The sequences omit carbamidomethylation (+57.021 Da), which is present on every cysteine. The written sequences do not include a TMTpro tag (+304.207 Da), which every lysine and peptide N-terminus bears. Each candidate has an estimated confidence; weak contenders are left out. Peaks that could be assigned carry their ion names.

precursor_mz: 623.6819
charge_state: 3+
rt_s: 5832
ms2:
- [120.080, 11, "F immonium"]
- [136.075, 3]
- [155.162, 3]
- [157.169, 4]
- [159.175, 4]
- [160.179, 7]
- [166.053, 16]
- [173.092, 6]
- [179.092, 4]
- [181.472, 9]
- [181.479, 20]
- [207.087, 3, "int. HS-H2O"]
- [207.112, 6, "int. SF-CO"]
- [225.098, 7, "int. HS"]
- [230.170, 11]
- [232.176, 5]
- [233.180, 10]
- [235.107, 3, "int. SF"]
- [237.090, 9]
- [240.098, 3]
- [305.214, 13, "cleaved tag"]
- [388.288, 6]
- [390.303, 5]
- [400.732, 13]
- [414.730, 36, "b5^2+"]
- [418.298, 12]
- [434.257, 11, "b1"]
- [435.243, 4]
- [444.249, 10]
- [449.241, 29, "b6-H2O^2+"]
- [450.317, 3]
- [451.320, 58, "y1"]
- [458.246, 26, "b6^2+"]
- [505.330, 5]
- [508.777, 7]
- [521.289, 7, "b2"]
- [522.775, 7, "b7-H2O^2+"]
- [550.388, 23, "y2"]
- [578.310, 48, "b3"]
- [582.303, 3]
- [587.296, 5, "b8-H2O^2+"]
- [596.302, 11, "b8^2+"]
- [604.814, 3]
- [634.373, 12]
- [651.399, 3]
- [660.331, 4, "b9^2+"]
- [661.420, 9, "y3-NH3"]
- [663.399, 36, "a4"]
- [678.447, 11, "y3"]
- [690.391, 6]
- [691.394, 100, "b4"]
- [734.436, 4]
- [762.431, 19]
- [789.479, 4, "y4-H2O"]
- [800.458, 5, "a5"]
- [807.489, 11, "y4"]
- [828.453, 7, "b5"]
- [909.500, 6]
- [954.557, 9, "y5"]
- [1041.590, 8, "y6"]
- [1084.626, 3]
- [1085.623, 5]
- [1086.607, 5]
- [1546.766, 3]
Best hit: ESGLHSFEQVK
Match confidence: confident
Not ruled out: none found
Modified residues: only the fixed ones
Molecular formula: C71[13C]14H135N17[15N]4O25
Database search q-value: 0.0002
Residues whose order the peaks leave open: none

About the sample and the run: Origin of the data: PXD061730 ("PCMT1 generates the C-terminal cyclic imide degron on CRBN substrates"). The study's record names Homo sapiens and Mus musculus. Digestion enzyme: trypsin. Fragmentation was carried out by HCD, with Orbitrap Eclipse as the instrument.